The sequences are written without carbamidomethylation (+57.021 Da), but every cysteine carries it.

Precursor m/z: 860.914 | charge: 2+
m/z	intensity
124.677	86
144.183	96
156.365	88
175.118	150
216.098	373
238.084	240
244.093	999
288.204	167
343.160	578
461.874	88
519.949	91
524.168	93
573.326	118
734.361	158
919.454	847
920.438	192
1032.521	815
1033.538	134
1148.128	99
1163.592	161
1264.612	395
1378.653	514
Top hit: NEVNTMLGQSTEELR, firm
Elemental formula: C69H117N21O28S
Theoretical neutral mass: 1719.8098 Da
Intensity explained: 80%
Measured neutral mass: 1719.813 Da
Order taken from the database: N1-E2, G8-Q9, S10-E13
Peak identities:
124.677	86	unassigned
144.183	96	unassigned
156.365	88	unassigned
175.118	150	y_1
216.098	373	a_2
238.084	240	unassigned
244.093	999	b_2
288.204	167	y_2
343.160	578	b_3
461.874	88	unassigned
519.949	91	unassigned
524.168	93	unassigned
573.326	118	unassigned
734.361	158	y_6
919.454	847	y_8
920.438	192	unassigned
1032.521	815	y_9
1033.538	134	unassigned
1148.128	99	unassigned
1163.592	161	y_10
1264.612	395	y_11
1378.653	514	y_12

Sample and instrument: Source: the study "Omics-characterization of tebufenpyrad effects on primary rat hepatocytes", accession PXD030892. Species: Rattus norvegicus. Experimental condition: treatment: vehicle (DMSO); dose: 0 µM (1% DMSO); time: 24 h. Cleavage enzyme: trypsin. Note that the instrument was Q Exactive.